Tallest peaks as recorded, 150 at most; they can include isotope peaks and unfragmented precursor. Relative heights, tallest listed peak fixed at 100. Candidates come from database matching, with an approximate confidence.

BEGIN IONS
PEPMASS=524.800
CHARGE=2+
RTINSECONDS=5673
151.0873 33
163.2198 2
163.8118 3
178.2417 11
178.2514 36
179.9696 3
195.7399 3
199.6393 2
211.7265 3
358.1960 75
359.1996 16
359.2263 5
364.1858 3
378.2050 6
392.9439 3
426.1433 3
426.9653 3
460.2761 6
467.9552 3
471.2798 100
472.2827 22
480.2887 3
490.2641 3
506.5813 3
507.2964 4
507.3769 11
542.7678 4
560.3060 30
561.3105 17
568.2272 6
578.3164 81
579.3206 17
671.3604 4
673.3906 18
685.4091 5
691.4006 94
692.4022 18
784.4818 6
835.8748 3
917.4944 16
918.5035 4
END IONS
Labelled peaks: 358.1960 -> y3 +PEL, 471.2798 -> y4 +L, 685.4091 -> y6 +TI, 784.4818 -> y7 +V, 364.1858 -> b3 +TYV, 578.3164 -> b5 +TI, 691.4006 -> b6 +L, 917.4944 -> b8 +PE, 560.3060 -> b5-H2O, 673.3906 -> b6-H2O, 359.1996 -> y3 isotope, 472.2827 -> y4 isotope, 561.3105 -> b5-H2O isotope, 579.3206 -> b5 isotope, 692.4022 -> b6 isotope, 918.5035 -> b8 isotope
Candidate: TYVTILPEL
Probability correct: 0.99
PTMs: none
Calculated mass: 1047.5852 Da
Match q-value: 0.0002
Taxon: Homo sapiens
Measured neutral mass: 1047.585 Da
Stretches of unproven order: T1-Y2, T4-I5, P7-E8

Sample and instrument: Organism(s): Homo sapiens. Conditions of this sample: material: CD34-enriched hematopoietic progenitor cells from mobilized blood; clinical group: benign (no hematological malignancy); extract: HLA class I peptides (W6/32 immunoaffinity); method: nano-LC-MS/MS, Orbitrap Fusion Lumos, CID, positive. Prep note: protease digestion skipped. Fragmented using CID.